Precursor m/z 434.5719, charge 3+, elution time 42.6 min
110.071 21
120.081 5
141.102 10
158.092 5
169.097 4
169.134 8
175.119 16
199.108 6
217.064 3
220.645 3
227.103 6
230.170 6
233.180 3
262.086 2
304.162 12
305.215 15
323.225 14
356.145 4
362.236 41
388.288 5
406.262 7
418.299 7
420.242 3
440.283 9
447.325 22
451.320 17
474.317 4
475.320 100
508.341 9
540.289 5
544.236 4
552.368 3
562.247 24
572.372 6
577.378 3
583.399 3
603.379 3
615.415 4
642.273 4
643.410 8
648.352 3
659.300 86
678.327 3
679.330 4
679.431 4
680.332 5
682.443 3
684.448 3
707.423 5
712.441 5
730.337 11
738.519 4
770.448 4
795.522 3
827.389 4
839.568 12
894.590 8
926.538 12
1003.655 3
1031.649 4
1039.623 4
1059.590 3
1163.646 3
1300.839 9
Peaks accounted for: {"PA-CO internal": 141.10, "y1-NH3": 158.09, "PA internal": 169.10, "y1": 175.12, "PE-CO internal": 199.11, "PE internal": 227.10, "y2": 304.16, "intact tag": 305.22, "PEE internal": 356.15, "b1": 362.24, "a2": 447.33, "b2": 475.32, "y4-H2O": 544.24, "y4": 562.25, "b3": 572.37, "a4": 615.42, "y5-NH3": 642.27, "b4": 643.41, "y5": 659.30, "y6": 730.34, "y7": 827.39}
Call: (+304.21)-GIPAPEEER
Match confidence: secure, 99%
Chemical formula: C50[13C]7H93N13[15N]2O19; Matched intensity: 62%; Bonds covered: 7 of 8

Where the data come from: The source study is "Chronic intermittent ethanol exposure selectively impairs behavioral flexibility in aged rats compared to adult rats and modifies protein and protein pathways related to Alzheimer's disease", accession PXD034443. Species sampled: Rattus norvegicus. Recorded for this sample: material: hippocampus; time: young adult (8 weeks old at start); tmt mix: ethanol gavage and water gavage rats; fraction: 12. Digest: trypsin. The measurements were made on Q Exactive HF.